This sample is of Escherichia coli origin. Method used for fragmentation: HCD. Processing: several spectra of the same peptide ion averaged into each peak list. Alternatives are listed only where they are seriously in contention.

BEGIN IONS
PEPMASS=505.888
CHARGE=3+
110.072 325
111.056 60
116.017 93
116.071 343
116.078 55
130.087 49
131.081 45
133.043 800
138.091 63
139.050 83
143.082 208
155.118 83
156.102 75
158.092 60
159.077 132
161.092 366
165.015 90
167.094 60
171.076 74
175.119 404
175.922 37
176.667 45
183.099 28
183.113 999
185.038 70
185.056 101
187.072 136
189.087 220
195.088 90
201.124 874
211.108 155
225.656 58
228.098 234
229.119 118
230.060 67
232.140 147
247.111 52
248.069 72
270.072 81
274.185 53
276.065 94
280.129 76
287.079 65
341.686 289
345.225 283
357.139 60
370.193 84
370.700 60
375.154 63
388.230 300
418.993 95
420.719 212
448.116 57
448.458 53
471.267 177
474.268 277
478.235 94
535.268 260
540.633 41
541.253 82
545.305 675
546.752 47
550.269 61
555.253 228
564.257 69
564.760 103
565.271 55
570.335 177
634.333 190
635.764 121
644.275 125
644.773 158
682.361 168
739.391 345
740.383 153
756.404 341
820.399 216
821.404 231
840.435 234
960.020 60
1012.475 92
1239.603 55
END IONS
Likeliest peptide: EVC[Carbamidomethyl]S[Formyl]GDTGHAEAVR
How sure: confident
Chemical formula: C59H94N20O25S
Calculated mass: 1514.6420 Da
Share of listed intensity explained: 47%
Residues whose order the peaks leave open: E1-V2
Interpreted peaks: y1 (175.119), y2 (274.185), y3 (345.225), y4 (474.268), y5 (545.305), y6 (682.361), y6^2+ (341.686), y7 (739.391), y7^2+ (370.193), y8 (840.435), y8^2+ (420.719), y9^2+ (478.235), y10 (1012.475), y11^2+ (564.257), y12^2+ (644.275), b2 (229.119), y1-NH3 (158.092), y11-H2O^2+ (555.253), y12-NH3^2+ (635.764), b2-H2O (211.108), a2 (201.124), internal-C[Carbamidomethyl]S[Formyl]GD (448.116), imm(H) (110.072), imm(C(cam)) (133.043), y7^2+ M+1 (370.700), y12^2+ M+1 (644.773), y7 M+1 (740.383)